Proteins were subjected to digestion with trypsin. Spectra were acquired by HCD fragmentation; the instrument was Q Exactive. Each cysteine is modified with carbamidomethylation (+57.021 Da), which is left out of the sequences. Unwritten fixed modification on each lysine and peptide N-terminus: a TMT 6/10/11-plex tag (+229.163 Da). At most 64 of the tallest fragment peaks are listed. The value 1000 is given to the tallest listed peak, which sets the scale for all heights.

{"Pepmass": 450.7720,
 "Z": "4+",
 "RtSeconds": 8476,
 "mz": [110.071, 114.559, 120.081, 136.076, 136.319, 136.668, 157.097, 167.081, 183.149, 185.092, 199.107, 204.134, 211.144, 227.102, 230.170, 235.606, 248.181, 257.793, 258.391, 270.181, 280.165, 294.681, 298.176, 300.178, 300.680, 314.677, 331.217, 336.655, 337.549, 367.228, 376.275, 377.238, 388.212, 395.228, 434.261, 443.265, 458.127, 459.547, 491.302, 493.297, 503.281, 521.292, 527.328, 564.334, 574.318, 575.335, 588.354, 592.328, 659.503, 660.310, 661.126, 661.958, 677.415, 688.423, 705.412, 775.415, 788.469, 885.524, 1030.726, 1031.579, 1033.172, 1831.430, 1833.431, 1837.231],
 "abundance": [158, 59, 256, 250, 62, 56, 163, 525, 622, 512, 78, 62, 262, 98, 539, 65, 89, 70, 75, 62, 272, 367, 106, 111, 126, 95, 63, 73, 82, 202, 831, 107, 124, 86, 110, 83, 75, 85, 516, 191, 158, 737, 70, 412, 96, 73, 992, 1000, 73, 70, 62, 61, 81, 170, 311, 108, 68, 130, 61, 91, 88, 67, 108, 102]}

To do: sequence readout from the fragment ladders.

Precursor: m/z 450.7720; charge: 4+; neutral mass: 1799.059 Da.

y ladder, read from the C-terminal end, beginning with water plus a proton (19.018):
y1 376.275: +357.257 = K(+229.16)
y2 491.302: +115.027 = D
y3 588.354: +97.052 = P
y5 788.469: +200.115 = possibly L/I + S, or T + V
y6 885.524: +97.055 = P
From the last y ion to the intact peptide (MH+): 914.54 = a stretch that the mass alone does not identify

From a start of one proton (1.007), the b ions read from the N-terminal end:
b1 377.238: +376.231 = F with the terminal +229.16
b2 434.261: +57.023 = G
b3 521.292: +87.031 = S
b4 592.328: +71.036 = A
b5 705.412: +113.084 = L/I

b 705.412 plus y 885.524 differs from the neutral mass plus two protons by 210.14 = possibly L/I + P

Putting the steps together: FGSAL<gap 210.14>P<gap 200.115>PDK. This is not a full sequence. Any L could be I.

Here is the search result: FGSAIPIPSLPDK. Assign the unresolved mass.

PI accounts for the 210.14 gap (calc. 210.137).
SL accounts for the 200.115 gap (calc. 200.116).
Whole peptide: calculated 1799.060 Da, measured 1799.059.

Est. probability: 99%
Peak identities: 592.328 = b4; 588.354 = y3; 376.275 = y1; 521.292 = b3; 183.149 = int IP-CO; 230.170 = whole tag; 167.081 = int PS-H2O; 491.302 = y2; 185.092 = int PS; 564.334 = a4; 294.681 = y3(2+); 705.412 = b5; 280.165 = int IPS-H2O; 211.144 = int IP; 120.081 = imm(F); 493.297 = a3; 157.097 = int PS-CO; 503.281 = b3-H2O; 885.524 = y6; 434.261 = b2; 377.238 = b1; 298.176 = int IPS; 574.318 = b4-H2O; 395.228 = int PIPS; 443.265 = y6(2+); 677.415 = a5; 788.469 = y5